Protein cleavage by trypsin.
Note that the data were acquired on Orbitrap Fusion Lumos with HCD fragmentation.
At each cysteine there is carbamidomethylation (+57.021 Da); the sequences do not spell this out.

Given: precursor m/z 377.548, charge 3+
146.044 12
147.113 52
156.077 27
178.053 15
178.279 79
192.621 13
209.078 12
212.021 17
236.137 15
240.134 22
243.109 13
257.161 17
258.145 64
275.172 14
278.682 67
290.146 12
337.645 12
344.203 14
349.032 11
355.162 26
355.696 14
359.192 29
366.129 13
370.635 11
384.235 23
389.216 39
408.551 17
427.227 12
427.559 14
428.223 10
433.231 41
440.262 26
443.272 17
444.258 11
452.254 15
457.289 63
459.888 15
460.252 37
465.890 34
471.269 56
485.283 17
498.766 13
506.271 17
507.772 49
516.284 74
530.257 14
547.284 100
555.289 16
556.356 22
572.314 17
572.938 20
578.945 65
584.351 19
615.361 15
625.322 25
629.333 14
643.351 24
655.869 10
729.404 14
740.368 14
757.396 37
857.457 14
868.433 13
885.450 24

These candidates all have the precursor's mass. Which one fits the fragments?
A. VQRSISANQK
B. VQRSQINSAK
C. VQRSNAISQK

(A)
Tally of matched b and y ions: 12 for A, 7 for B and 8 for C.

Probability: 0.99
Ion assignments:
147.11: y_1
275.17: y_2
389.22: y_3
460.25: y_4
547.28: y_5
452.25: y_8^2+
516.28: y_9^2+
384.24: b_3
192.62: b_3^2+
471.27: b_4
236.14: b_4^2+
584.35: b_5
257.16: y_2-H2O
258.15: y_2-NH3
530.26: y_5-NH3
507.77: y_9-NH3^2+
443.27: a_4
556.36: a_5
359.19: internal SISA
444.26: internal RSIS
485.28: internal QRSI